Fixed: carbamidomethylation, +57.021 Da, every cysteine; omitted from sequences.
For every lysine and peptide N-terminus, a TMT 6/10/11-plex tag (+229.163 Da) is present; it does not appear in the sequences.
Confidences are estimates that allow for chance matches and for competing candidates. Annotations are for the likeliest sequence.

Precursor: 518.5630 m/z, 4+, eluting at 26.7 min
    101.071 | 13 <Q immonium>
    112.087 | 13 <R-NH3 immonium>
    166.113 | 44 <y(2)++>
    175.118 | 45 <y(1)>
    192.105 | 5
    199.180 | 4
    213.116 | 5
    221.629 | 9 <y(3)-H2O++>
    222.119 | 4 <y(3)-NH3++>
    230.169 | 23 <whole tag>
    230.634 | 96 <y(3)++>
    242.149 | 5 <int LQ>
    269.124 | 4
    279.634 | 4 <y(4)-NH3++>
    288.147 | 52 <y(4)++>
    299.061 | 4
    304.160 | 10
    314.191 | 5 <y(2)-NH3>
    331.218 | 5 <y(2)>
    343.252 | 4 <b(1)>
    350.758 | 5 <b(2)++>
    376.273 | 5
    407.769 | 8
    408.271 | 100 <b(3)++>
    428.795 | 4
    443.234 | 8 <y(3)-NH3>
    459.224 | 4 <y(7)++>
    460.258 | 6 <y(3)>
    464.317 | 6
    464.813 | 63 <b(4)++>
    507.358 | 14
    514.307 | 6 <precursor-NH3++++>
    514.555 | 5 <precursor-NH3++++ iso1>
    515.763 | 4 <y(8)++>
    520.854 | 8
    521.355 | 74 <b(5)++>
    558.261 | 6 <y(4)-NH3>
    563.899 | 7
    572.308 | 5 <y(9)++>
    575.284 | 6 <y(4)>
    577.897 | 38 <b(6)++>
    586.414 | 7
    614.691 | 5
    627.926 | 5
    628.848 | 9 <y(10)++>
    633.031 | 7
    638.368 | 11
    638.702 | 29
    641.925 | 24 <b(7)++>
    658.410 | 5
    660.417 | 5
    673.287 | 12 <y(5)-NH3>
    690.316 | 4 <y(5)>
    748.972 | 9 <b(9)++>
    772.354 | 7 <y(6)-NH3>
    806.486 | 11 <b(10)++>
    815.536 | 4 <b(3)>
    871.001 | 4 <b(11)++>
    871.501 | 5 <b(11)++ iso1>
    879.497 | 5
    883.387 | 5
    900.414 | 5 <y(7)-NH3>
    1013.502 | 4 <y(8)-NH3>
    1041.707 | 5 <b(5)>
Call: LKDILLQVDDERR - confident, 99%
Chemical formula: C85[13C]8H161N23[15N]2O27
Calculated mass: 2070.2203 Da
Mass error: +1.3 ppm
Intensity explained: 82%
Bonds covered: 12 of 12
Protein match: Myosin-9 (MYH9, P14105)
Protein positions: 1844-1856
Organism: Gallus gallus
Neutral mass: 2070.223 Da

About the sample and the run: Material from Gallus gallus was analysed. Sample details: strain: specific-pathogen-free chicken; material: bursa of Fabricius; fraction: 5. Protease used: trypsin. How were the spectra acquired? On Q Exactive Plus, using HCD.